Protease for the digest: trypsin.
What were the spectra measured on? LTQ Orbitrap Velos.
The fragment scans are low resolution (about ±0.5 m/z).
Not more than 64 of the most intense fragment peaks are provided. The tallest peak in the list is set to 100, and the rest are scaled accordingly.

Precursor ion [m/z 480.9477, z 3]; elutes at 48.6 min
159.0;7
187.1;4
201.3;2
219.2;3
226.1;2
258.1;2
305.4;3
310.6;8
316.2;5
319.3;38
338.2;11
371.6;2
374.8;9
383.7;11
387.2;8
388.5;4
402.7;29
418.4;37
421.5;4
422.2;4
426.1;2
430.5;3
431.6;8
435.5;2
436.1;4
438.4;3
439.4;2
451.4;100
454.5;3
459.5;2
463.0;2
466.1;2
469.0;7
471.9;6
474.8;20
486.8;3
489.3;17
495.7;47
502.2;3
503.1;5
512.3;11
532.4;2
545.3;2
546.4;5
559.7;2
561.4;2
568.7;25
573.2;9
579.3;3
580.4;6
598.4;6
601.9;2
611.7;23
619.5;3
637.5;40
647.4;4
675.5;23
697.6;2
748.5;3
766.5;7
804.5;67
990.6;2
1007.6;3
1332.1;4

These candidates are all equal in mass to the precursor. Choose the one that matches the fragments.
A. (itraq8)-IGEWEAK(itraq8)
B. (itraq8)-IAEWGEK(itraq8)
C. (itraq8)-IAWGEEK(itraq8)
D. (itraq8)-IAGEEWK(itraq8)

The answer is D.

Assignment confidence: 0.95
Fragment assignments: 319.3 [y2++], 338.2 [b4++], 374.8 [y3-H2O++], 383.7 [y3++], 402.7 [b5++], 418.4 [b1], 451.4 [y1], 486.8 [b6-H2O++], 489.3 [b2], 495.7 [b6++], 512.3 [y6++], 546.4 [b3], 619.5 [y2-H2O], 637.5 [y2], 675.5 [b4], 748.5 [y3-H2O], 766.5 [y3], 804.5 [b5], 990.6 [b6]